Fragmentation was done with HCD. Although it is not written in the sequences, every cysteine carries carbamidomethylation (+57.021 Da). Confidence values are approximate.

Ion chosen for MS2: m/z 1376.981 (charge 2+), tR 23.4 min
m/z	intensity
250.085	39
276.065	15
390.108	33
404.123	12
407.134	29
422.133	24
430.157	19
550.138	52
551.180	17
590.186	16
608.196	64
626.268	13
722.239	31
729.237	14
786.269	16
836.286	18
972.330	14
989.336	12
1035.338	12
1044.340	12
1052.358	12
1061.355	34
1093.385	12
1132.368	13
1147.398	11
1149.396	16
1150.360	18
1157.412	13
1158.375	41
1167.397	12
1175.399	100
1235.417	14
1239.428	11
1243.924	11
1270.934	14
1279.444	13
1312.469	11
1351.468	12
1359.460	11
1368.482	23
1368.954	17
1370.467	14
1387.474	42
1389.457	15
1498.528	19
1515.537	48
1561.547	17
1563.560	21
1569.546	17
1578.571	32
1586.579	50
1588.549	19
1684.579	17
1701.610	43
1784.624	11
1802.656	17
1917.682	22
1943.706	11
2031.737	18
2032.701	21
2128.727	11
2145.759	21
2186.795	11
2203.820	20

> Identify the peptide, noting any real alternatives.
{"CDNCPYNHNPDQADTDNNGEGDAC": "very strong"}

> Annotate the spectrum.
250.085 [y2], 422.133 [y4], 551.180 [y5], 608.196 [y6], 722.239 [y7], 836.286 [y8], 1052.358 [y10], 1167.397 [y11], 1578.571 [y15], 1943.706 [y18], 2203.820 [y20], 276.065 [b2], 390.108 [b3], 550.138 [b4], 1061.355 [b8], 1175.399 [b9], 1387.474 [b11], 1515.537 [b12], 1586.579 [b13], 1701.610 [b14], 1802.656 [b15], 1917.682 [b16], 2031.737 [b17], 2145.759 [b18], 404.123 [y4-H2O], 590.186 [y6-H2O], 1035.338 [y10-NH3], 1150.360 [y11-NH3], 1561.547 [y15-NH3], 2186.795 [y20-NH3], 1044.340 [b8-NH3], 1158.375 [b9-NH3], 1370.467 [b11-NH3], 1498.528 [b12-NH3], 1569.546 [b13-NH3], 1684.579 [b14-NH3], 1784.624 [b15-H2O], 2128.727 [b18-NH3], 1093.385 [b19-NH3^2], 1243.924 [b22-NH3^2], 1279.444 [b23-NH3^2], 1147.398 [a9], 1368.482 [precursor-NH3^2], 430.157 [int DQAD], 626.268 [int PYNHN]

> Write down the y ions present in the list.
y2, y4, y5, y6, y7, y8, y10, y11, y15, y18 and y20.

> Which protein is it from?
Thrombospondin-1 (THBS1, P07996), residues 774 to 797.

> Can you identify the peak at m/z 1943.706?
mz=1943.706; ion=y18; description=the last 18 residues (NHNPDQADTDNNGEGDAC), charge 1+

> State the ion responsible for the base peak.
At m/z 1175.399: b9, corresponding to the first 9 residues (CDNCPYNHN), charge 1+.